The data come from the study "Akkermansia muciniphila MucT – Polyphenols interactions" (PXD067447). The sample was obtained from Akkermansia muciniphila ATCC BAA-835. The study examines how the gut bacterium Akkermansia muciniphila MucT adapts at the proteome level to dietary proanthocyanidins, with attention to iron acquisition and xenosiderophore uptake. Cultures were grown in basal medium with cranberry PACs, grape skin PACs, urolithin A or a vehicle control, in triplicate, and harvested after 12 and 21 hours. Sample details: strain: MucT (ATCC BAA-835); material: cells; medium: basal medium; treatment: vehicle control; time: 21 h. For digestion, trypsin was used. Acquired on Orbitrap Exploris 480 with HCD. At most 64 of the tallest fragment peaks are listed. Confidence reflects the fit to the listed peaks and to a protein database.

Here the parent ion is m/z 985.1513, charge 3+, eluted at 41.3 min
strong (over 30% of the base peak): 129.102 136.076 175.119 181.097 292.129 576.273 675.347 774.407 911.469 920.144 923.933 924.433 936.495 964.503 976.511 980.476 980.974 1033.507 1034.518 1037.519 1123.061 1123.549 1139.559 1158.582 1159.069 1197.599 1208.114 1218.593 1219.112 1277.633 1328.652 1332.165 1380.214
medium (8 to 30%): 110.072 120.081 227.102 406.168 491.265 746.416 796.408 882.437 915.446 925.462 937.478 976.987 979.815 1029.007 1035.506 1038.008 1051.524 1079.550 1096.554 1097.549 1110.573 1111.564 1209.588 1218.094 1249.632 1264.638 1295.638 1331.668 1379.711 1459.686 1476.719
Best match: YQGGIGTGFLIGENAFMTNAHVVSNAER [90%]
Mods: none
Molecular formula: C129H197N37O41S
Backbone bonds with an ion: 13 of 27
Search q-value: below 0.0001
Source protein: 2-alkenal reductase (Amuc_0669, B2UPX1)
Location: 74-101
Taxon: Akkermansia muciniphila
Precursor neutral mass: 2952.432 Da
Marked peaks: imm(H) 110.07, imm(F) 120.08, imm(Y) 136.08, y1 175.12, b2 292.13, b4 406.17, b6 576.27, y6 675.35, y7 774.41, y8 911.47, y17^2+ 923.93, y17^2+ isotope 924.43, y9-H2O 964.50, y18^2+ 980.48, y18^2+ isotope 980.97, y10 1096.55, y10 isotope 1097.55, y11 1197.60, y23-NH3^2+ 1209.59, y23^2+ 1218.09, y23^2+ isotope 1218.59, y12 1328.65, y26^2+ 1331.67, y26^2+ isotope 1332.17